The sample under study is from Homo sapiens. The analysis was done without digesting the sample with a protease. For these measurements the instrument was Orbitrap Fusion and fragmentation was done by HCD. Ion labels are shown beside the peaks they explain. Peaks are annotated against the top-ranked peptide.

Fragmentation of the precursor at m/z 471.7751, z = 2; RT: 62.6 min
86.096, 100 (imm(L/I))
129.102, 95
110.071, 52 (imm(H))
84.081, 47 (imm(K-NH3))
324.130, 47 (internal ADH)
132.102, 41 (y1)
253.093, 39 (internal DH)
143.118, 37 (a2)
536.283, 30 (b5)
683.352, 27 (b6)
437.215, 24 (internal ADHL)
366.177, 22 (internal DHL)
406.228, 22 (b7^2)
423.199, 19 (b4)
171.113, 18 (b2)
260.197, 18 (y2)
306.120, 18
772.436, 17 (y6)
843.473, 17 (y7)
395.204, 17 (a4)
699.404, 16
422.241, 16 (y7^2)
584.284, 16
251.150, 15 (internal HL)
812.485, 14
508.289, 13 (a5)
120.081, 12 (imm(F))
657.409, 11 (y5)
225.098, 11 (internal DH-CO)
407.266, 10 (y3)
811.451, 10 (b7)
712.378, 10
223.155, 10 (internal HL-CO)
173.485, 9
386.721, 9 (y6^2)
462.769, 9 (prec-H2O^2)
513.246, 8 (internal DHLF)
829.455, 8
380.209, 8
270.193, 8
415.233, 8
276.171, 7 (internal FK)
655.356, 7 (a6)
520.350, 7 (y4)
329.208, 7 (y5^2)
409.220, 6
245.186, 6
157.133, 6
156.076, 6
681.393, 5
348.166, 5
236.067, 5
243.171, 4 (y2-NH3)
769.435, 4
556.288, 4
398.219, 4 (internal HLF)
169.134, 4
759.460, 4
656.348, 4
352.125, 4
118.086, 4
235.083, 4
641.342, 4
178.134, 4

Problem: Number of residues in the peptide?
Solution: It has 8 residues.

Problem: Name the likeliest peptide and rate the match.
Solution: VADHLFKL
Match confidence: 0.99

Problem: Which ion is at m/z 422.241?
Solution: m/z 422.241 corresponds to y7^2, i.e. the last 7 residues (ADHLFKL), charge 2+.

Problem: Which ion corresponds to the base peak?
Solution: m/z 86.096 is identified as imm(L/I), representing the immonium ion of leucine or isoleucine.